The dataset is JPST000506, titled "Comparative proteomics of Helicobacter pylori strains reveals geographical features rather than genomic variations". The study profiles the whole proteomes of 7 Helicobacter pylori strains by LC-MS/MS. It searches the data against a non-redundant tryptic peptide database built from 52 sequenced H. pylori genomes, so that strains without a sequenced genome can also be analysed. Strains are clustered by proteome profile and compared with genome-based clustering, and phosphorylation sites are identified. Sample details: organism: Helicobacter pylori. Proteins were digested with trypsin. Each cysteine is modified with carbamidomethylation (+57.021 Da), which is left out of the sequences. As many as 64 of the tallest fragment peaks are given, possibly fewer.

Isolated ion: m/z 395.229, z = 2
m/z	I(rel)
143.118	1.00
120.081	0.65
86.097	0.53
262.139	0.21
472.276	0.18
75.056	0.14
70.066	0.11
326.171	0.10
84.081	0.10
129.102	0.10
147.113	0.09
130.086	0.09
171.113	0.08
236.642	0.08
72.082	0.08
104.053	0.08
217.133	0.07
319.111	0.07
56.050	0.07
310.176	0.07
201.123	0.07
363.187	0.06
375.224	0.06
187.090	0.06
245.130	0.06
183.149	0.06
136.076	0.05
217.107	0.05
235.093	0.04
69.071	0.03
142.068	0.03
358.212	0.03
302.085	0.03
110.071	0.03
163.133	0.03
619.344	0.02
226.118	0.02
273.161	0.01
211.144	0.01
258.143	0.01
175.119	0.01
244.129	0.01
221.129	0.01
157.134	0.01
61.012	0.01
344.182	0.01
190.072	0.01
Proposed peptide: GIFPIDK [98%]
PTMs: none
Intensity explained: 78%
Organism: Helicobacter pylori
Precursor neutral mass: 788.443 Da
Stretches of unproven order: G1-I2
Peak assignments: immonium P 70.066 | immonium K-17 84.081 | immonium L/I 86.097 | immonium F 120.081 | y1-18 129.102 | y1-17 130.086 | a2 143.118 | y1 147.113 | b2 171.113 | int PI-28 183.149 | int PI 211.144 | int FP-28 217.133 | y4^2 236.642 | y2-18 244.129 | int FP 245.130 | y2 262.139 | y5^2 310.176 | int PID 326.171 | int IFP 358.212 | y3 375.224 | y4 472.276 | y5 619.344